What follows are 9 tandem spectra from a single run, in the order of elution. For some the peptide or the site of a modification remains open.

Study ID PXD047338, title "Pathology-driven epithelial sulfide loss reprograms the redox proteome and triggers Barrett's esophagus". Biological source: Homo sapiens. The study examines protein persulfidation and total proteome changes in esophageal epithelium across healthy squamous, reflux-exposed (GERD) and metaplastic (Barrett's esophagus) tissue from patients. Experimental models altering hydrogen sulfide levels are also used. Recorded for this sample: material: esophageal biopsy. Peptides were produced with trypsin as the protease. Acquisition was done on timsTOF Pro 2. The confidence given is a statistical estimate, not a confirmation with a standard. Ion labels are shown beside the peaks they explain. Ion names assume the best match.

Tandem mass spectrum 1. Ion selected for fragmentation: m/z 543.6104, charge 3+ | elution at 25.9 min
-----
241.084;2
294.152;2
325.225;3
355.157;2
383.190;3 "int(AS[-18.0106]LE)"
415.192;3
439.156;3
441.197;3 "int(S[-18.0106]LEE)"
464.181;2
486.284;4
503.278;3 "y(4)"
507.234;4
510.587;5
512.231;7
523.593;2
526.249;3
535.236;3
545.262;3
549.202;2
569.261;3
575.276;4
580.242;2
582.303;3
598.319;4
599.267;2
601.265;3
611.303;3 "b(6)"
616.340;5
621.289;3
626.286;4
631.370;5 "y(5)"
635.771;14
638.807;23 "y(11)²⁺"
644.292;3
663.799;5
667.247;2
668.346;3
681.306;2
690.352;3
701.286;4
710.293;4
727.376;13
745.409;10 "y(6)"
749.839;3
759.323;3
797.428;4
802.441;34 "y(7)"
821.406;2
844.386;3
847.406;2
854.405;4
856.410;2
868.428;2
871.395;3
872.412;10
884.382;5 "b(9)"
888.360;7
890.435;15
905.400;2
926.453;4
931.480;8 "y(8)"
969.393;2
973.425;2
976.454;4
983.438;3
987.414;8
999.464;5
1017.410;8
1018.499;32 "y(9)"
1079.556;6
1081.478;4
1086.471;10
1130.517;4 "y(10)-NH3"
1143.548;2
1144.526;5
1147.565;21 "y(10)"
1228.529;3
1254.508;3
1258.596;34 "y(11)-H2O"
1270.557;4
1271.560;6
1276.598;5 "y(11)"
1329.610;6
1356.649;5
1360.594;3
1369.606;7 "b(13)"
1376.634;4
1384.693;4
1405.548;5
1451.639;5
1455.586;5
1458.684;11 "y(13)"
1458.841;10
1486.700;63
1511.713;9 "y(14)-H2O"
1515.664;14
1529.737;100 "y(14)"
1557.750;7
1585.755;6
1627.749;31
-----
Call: VAS[-18.0106]LEESEGNKQDLK 0.85
Theoretical neutral mass: 1627.8053 Da | Measured neutral mass: 1627.809 Da | Order not fixed by the main ion series: S3-L4, Q12-D13, L14-K15

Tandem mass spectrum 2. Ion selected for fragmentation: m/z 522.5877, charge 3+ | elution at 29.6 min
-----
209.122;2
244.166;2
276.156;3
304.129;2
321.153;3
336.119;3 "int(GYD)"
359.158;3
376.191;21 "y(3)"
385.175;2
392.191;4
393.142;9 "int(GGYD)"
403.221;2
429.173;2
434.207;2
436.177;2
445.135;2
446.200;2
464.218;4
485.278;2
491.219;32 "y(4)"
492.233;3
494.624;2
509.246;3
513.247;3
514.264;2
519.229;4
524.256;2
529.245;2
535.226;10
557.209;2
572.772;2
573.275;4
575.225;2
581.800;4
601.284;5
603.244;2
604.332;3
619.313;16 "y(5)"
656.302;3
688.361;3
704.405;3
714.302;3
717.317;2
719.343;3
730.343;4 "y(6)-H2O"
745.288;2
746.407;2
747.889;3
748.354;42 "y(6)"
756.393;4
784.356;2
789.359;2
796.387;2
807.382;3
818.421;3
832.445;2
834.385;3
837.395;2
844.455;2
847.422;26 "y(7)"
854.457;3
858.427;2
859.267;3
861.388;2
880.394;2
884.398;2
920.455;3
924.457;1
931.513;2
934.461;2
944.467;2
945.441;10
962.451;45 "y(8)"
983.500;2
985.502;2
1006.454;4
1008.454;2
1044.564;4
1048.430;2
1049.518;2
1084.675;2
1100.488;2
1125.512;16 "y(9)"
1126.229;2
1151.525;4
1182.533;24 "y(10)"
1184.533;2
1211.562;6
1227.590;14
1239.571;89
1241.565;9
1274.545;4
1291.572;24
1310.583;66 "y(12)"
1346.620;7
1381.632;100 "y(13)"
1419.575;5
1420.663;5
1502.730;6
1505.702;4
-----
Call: ALAAGGYDVEKN[+0.9840]NSR 0.98
Theoretical neutral mass: 1564.7481 Da | Measured neutral mass: 1564.741 Da | Order not fixed by the main ion series: A1-L2, A4-G5, N13-R15

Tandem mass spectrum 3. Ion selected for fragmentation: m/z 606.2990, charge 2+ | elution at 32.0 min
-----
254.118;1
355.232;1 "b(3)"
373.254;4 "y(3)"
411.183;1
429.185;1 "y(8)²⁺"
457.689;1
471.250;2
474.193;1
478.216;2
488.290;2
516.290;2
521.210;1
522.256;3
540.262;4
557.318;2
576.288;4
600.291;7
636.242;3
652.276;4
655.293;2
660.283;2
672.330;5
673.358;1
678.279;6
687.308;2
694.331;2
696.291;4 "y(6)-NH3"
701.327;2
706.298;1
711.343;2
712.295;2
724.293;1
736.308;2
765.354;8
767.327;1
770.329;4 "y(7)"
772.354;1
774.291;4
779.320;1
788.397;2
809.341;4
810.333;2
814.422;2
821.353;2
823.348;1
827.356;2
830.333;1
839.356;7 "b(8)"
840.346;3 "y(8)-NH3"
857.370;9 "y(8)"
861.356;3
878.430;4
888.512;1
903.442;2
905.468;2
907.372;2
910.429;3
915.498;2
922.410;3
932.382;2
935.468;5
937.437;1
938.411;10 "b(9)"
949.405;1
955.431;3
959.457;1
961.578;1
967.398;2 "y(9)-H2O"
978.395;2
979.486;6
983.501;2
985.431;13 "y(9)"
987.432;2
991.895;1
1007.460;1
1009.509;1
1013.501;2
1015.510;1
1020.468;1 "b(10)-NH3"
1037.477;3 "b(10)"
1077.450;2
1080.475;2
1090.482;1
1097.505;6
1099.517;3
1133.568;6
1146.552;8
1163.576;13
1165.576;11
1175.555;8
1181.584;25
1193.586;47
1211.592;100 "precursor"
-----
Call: LLQSGNSDVVR plus an aluminium ion in place of three protons (+23.958 Da), site not determined 0.40
Measured neutral mass: 1210.583 Da

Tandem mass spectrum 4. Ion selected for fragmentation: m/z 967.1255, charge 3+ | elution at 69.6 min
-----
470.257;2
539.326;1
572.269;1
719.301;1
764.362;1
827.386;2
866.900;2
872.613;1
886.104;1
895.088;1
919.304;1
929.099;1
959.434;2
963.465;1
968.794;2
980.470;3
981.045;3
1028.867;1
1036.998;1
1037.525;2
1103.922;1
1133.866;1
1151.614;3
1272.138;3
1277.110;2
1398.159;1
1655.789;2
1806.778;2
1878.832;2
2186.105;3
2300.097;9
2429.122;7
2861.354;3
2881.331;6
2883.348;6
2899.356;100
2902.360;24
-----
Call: unidentified
Measured neutral mass: 2898.355 Da

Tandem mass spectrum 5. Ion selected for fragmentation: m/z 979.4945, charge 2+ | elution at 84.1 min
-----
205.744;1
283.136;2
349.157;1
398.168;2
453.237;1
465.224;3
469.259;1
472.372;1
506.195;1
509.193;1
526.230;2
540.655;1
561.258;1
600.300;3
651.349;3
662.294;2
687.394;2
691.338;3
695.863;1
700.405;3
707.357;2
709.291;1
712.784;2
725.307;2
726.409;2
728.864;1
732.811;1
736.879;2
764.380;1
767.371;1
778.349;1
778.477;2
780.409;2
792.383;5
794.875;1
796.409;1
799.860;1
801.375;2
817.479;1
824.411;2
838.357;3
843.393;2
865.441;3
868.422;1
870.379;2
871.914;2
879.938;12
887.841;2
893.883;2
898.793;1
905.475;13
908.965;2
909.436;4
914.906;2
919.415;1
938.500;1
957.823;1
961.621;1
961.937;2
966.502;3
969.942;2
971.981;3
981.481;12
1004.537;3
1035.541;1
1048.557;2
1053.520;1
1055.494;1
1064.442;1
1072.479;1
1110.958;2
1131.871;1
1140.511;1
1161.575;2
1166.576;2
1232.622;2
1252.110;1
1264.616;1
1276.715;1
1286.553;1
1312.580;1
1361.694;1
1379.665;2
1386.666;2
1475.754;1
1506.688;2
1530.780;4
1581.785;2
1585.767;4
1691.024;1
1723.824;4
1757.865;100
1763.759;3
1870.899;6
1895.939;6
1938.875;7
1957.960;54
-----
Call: unassigned
Measured neutral mass: 1956.974 Da

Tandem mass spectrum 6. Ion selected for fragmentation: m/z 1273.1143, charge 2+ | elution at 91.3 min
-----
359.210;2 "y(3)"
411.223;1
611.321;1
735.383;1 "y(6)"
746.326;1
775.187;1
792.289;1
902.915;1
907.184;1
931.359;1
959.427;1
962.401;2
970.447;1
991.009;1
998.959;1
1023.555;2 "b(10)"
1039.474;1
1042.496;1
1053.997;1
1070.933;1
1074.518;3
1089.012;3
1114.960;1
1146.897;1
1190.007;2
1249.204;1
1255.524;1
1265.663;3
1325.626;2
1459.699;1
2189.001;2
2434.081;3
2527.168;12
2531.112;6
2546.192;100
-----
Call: GLVEPVDVVDN[+0.9840]ADGTQTVNYVPSR 0.20 or GLVEPVDVVDNADGTQTVNYVPSR picked at isotope +1 0.05 or GLVEPVDVVDNADGTQ[+0.9840]TVNYVPSR 0.05
Measured neutral mass: 2544.214 Da

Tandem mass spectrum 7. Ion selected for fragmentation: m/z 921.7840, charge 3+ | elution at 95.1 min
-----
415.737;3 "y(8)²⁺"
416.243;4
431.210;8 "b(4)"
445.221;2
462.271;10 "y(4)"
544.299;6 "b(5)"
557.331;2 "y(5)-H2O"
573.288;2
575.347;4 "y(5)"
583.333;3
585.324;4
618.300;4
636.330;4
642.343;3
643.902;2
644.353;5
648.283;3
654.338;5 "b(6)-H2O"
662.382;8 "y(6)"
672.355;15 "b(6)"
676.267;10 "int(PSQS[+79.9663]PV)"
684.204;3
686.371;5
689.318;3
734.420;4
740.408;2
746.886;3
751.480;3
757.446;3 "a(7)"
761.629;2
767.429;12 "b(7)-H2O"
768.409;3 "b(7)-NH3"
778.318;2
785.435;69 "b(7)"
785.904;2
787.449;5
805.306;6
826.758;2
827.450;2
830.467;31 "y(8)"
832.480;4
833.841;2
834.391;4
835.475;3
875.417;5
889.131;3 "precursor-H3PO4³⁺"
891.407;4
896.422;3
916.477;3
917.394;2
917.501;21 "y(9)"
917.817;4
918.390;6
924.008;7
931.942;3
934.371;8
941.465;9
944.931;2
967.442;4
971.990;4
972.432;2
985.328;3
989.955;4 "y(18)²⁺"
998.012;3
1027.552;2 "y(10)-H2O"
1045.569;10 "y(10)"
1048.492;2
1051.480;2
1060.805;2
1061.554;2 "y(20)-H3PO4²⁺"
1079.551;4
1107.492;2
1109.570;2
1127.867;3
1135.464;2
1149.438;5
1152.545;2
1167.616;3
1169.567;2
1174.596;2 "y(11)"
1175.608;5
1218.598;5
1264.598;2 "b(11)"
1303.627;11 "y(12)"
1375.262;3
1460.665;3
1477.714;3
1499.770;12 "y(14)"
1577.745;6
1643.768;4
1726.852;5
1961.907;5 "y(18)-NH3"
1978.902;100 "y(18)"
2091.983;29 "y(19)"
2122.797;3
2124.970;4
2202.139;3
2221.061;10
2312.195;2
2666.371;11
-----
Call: VTTEIQLPSQS[+79.9663]PVEEQSPASLSSLR 0.90 or VTTEIQLPS[+79.9663]QSPVEEQSPASLSSLR 0.05
Same sequence; the site is what is uncertain.
Theoretical neutral mass: 2762.3375 Da | Measured neutral mass: 2762.330 Da | Order not fixed by the main ion series: V1-E4, P8-S11, P12-V13, P18-A19, S22-R25

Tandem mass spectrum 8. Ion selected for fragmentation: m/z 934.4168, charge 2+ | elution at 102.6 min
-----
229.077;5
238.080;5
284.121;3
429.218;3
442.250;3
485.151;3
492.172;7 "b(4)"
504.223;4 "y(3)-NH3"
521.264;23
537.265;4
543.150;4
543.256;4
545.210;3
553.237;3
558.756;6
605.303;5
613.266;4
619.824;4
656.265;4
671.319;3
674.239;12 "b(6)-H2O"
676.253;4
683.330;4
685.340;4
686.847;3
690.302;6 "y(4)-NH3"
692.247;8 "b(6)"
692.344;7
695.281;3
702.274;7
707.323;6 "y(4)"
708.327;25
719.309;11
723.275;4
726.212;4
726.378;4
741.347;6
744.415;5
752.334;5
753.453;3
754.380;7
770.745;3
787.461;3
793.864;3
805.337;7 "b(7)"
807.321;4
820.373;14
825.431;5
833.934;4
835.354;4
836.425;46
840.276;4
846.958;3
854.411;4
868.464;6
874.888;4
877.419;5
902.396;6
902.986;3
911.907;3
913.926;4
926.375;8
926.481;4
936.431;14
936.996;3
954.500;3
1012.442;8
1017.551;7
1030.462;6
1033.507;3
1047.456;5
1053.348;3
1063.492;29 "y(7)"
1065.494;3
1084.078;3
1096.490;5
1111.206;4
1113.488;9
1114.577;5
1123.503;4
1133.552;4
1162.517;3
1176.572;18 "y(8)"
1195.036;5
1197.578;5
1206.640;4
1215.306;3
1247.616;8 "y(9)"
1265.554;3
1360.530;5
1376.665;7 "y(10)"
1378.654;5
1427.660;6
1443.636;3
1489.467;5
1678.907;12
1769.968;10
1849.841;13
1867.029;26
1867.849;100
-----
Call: M[+15.9949]TDQEAIQDLWQW[+31.9898]R 0.35
Measured neutral mass: 1866.819 Da

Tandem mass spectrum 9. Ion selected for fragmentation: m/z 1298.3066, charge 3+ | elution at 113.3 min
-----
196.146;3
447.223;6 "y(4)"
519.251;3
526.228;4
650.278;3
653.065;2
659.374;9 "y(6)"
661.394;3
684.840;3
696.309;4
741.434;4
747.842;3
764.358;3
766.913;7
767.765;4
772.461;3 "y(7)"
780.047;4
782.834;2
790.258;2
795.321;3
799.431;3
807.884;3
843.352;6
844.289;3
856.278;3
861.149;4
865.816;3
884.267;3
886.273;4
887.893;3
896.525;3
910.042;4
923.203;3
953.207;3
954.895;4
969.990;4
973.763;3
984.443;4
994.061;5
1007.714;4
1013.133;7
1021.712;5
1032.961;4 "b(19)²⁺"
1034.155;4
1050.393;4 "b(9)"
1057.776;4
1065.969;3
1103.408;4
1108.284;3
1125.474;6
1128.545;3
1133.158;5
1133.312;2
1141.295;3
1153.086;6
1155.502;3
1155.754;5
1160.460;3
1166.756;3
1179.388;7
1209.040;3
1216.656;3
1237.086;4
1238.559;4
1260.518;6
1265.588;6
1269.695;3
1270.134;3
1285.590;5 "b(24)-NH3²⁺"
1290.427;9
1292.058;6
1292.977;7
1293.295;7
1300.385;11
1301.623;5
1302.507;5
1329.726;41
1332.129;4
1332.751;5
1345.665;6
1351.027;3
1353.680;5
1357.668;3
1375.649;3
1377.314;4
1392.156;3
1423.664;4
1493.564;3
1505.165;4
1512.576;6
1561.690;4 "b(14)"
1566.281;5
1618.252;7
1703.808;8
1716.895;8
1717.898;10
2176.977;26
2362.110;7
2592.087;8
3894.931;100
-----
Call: VMDM[+31.9898]LHSM[+15.9949]GPDTVVITSSDLPSPQGSNYLIVLGSQR 0.20 or VM[+31.9898]DMLHSM[+15.9949]GPDTVVITSSDLPSPQGSNYLIVLGSQR 0.10 or VM[+31.9898]DM[+15.9949]LHSMGPDTVVITSSDLPSPQGSNYLIVLGSQR 0.10
Same sequence; the site is what is uncertain.
Measured neutral mass: 3891.898 Da